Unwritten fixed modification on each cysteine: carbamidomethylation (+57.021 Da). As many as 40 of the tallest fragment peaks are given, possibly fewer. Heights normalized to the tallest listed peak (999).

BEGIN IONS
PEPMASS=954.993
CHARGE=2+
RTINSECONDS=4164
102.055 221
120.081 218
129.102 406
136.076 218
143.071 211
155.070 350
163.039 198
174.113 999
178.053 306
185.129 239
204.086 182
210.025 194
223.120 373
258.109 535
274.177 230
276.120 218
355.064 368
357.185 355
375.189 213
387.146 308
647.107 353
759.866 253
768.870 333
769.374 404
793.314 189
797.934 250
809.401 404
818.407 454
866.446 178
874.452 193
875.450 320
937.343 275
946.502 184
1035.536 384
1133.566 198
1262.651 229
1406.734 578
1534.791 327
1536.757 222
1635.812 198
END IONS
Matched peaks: 274.18 y3 | 1406.73 y13 | 1534.79 y14 | 276.12 b3 | 375.19 b4 | 768.87 b14++ | 1635.81 b15 | 818.41 b15++ | 258.11 b3-H2O | 759.87 b14-H2O++ | 809.40 b15-H2O++ | 185.13 internal-LA | 102.06 imm E | 120.08 imm F | 769.37 b14++ M+1
What it could be:
1. SSTVQGSNIFERTEVLAA	high
Modifications: none
Chemical formula: C81H133N23O30
Bonds covered: 5 of 17
Protein: Syndecan-4 (SDC4, P31431)
Position in protein: 132-149
Precursor neutral mass: 1907.971 Da
Order taken from the database: S1-T3, G6-E14, L16-A18

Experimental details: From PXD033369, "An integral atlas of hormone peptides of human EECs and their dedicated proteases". The sample comes from Homo sapiens. Sample conditions: genotype: CPE knockout. The peptides were analyzed without enzymatic digestion. Spectra from Orbitrap Exploris 480.